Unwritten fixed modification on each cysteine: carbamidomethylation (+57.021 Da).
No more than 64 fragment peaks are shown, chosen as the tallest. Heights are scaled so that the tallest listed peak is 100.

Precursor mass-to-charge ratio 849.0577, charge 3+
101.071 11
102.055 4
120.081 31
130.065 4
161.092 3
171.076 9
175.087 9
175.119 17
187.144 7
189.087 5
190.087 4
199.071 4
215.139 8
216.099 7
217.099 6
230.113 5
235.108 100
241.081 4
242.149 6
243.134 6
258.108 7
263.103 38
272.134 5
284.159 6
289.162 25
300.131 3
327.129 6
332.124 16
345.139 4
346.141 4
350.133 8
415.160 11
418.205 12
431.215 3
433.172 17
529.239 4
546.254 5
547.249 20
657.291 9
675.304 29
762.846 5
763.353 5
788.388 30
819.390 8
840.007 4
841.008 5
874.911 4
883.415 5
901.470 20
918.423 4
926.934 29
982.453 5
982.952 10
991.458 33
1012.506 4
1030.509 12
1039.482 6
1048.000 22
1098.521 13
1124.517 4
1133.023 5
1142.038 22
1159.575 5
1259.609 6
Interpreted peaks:
101.071,imm Q
102.055,imm E
120.081,imm F
161.092,int. ST-CO
171.076,int. ST-H2O
175.119,y1
187.144,int. TL-CO
189.087,int. ST
215.139,int. TL
216.099,int. SQ
230.113,int. TQ
235.108,a2
242.149,int. QL
243.134,int. LE
258.108,int. QE
263.103,b2
272.134,y2-NH3
289.162,y2
327.129,int. ESQ-H2O
332.124,b3-H2O
345.139,int. ESQ
350.133,b3
418.205,y3
431.215,int. STLE
433.172,b4-H2O
529.239,y4-H2O
546.254,b5-H2O
547.249,y4
657.291,y5-H2O
675.304,y5
762.846,y12 2+
763.353,y12 2+ isotope
788.388,y6
819.390,y13 2+
874.911,y14-NH3 2+
883.415,y14 2+
901.470,y7
918.423,y15-NH3 2+
926.934,y15 2+
982.453,y16-H2O 2+
982.952,y16-NH3 2+
991.458,y16 2+
1012.506,y8-H2O
1030.509,y8
1039.482,y17-NH3 2+
1048.000,y17 2+
1098.521,y18 2+
1133.023,y19-H2O 2+
1142.038,y19 2+
1259.609,y10
Top hit: DFSTLESQLQDTQELLQEENR with a sodium ion in place of a proton (+21.982 Da); the site is not settled (confidence 90%)
Protein: Myosin-9 (PAL_GLEAN10015410, L5KG11)
Protein positions: 1323-1343

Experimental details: The peptides result from digestion with trypsin. Setup: Q Exactive HF, HCD.